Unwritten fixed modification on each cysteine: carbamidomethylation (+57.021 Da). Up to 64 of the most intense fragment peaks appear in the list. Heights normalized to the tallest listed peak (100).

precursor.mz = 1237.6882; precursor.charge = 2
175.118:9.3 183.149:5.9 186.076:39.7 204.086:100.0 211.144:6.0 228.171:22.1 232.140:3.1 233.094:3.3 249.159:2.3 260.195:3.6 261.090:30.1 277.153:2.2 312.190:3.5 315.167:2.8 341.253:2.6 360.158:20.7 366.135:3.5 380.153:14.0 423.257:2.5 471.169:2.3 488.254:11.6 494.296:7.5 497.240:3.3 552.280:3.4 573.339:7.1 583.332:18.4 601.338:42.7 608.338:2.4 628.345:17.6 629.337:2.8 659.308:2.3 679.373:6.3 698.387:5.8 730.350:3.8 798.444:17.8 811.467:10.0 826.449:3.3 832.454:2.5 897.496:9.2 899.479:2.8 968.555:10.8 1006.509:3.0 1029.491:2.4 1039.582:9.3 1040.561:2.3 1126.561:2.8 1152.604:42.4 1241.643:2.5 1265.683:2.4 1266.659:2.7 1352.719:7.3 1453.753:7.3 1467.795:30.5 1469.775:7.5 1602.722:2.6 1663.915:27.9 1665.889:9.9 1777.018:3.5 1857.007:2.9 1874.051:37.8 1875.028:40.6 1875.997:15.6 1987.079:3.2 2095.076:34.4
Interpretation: MEVKLPLPLTSLPGTAFANAYIK
Probability correct: 99%
Chemical formula: C116H188N26O31S | Monoisotopic mass: 2473.3655 Da | Error: -1.5 ppm | Matched intensity: 47% | Bond coverage: 17 of 22 | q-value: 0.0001 | Residues whose order the peaks leave open: M1-E2, P8-L9, P13-T15, I22-K23
What each peak is: 183.149 (int. LP-CO); 211.144 (int. LP); 228.171 (int. VK); 233.094 (a2+); 249.159 (int. YI-CO); 260.195 (y2+); 261.090 (b2+); 277.153 (int. YI); 312.190 (int. PLT); 341.253 (int. VKL); 360.158 (b3+); 423.257 (y3+); 488.254 (b4+); 494.296 (y4+); 573.339 (a5+); 583.332 (b5-H2O+); 601.338 (b5+); 608.338 (y5+); 679.373 (y6+); 698.387 (b6+); 811.467 (b7+); 826.449 (y7+); 832.454 (y16++); 897.496 (y8+); 1152.604 (y11+); 1265.683 (y12+); 1352.719 (y13+); 1453.753 (y14+); 1663.915 (y16+); 1777.018 (y17+); 1857.007 (y18-NH3+); 1874.051 (y18+)

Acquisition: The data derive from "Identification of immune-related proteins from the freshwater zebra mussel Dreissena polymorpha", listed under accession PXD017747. Sample origin: Dreissena polymorpha. The enzyme used for digestion was trypsin. The spectra were recorded on Q Exactive HF.